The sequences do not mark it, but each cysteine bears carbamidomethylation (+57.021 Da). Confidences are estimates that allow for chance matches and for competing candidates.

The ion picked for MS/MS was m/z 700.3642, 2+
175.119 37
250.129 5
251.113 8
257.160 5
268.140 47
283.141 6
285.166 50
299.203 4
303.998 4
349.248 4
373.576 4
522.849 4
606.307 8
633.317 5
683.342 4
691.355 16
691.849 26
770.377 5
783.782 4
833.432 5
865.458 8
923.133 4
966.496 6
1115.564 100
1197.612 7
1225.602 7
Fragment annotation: 175.119 (y1 +R), 606.307 (y5), 833.432 (y7 +QV), 1115.564 (y10 +PGQ), 285.166 (b2 +QR), 865.458 (b8), 966.496 (b9 +T), 1225.602 (b11 +CV), 257.160 (y2-NH3), 268.140 (b2-NH3), 1197.612 (a11), 691.355 (parent-H2O++), 691.849 (parent-NH3++), 283.141 (internal PGQ)
First choice: QRPGQQVATCVR
Reliability: confident
Runners-up: -
PTMs: only the fixed ones
Precursor error: -0.8 ppm
Bond coverage: 6 of 11
Precursor neutral mass: 1398.714 Da
Order not fixed by the main ion series: Q1-R2, P3-Q5, Q6-V7, C10-V11

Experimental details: The sample was sourced from Homo sapiens. Experimental condition: material: primary meningeal cells; extract: tryptic digest, total proteome. Proteolysis: trypsin. Measured on Q Exactive HF.